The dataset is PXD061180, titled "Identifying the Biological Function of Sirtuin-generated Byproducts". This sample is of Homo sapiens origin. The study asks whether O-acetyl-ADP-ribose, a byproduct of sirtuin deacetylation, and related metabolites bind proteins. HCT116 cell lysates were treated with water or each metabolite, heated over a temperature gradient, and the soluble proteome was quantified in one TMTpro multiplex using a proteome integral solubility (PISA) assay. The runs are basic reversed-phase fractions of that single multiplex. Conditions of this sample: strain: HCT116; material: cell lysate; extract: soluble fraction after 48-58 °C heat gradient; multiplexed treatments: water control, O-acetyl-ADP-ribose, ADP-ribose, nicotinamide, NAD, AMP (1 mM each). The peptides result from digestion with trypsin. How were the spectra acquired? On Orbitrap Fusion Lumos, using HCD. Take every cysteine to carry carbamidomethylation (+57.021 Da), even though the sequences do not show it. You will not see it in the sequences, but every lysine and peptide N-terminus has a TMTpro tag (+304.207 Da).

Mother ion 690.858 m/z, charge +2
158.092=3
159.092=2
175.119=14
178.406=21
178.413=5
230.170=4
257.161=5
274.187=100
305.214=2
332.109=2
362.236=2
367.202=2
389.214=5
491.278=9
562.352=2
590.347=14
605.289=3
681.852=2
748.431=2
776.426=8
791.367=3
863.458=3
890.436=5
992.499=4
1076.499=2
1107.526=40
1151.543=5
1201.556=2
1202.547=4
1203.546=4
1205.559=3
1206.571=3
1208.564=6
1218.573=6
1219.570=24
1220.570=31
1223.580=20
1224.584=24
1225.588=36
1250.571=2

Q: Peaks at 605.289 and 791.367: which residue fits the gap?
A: Taking the difference yields 186.078, in agreement with tryptophan (W), residue mass 186.079.

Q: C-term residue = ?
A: Arginine, R.

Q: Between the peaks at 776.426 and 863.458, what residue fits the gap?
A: Spacing 87.032 -> serine (S), residue mass 87.032.

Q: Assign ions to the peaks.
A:
- 158.092: y1-NH3
- 159.092: immonium W
- 175.119: y1
- 257.161: y2-NH3
- 274.187: y2
- 305.214: cleaved tag
- 332.109: SED internal
- 362.236: b1
- 389.214: y3
- 491.278: b2
- 562.352: a3
- 590.347: b3
- 605.289: y5
- 681.852: prec-H2O 2+
- 748.431: a4
- 776.426: b4
- 791.367: y6
- 863.458: b5
- 890.436: y7
- 992.499: b6
- 1107.526: b7

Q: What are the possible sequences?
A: GEVWSEDVR 0.99

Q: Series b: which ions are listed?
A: b1, b2, b3, b4, b5, b6 and b7.

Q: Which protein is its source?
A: Mitochondrial intermediate peptidase (MIPEP, Q99797), residues 410 to 418.